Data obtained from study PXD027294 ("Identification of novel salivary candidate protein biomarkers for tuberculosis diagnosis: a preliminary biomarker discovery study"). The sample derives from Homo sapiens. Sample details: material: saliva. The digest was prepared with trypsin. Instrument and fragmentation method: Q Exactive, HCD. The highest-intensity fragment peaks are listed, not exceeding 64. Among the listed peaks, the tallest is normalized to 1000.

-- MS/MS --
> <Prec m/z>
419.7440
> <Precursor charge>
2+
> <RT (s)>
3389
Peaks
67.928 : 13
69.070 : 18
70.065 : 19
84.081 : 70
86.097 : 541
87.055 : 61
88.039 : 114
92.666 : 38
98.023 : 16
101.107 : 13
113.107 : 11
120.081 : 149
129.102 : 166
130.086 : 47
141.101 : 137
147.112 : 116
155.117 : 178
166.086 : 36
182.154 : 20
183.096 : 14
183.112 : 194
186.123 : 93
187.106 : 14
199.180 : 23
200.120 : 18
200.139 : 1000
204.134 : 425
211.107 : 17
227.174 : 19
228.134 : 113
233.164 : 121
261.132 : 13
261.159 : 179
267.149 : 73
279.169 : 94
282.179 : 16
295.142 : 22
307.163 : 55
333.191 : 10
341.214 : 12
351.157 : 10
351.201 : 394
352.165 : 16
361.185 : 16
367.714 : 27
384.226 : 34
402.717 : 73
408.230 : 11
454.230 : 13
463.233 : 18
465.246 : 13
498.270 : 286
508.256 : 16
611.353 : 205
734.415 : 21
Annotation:
mz,ion
147.112,y1+ +K
204.134,y2+ +G
351.201,y3+ +F
498.270,y4+ +F
611.353,y5+ +I
228.134,b2+ +NI
341.214,b3+ +I
129.102,y1-H2O+
130.086,y1-NH3+
186.123,y2-H2O+
187.106,y2-NH3+
333.191,y3-H2O+
211.107,b2-NH3+
87.055,a1+
200.139,a2+
199.180,internal II-CO
227.174,internal II
233.164,internal IF-CO
261.159,internal IF
267.149,internal FF-CO
295.142,internal FF
352.165,internal FFG
465.246,internal IFFG
84.081,Imm-K-NH3
86.097,Imm-L/I
101.107,Imm-K
120.081,Imm-F
Proposed sequence: NIIFFGK - almost certain, 99%
Theoretical neutral mass: 837.4749 Da; Precursor error: -1.7 ppm; Matched intensity: 77%; Backbone bonds with an ion: 5 of 6; Source protein: Serpin B5 (SERPINB5, P36952); Protein positions: 365-371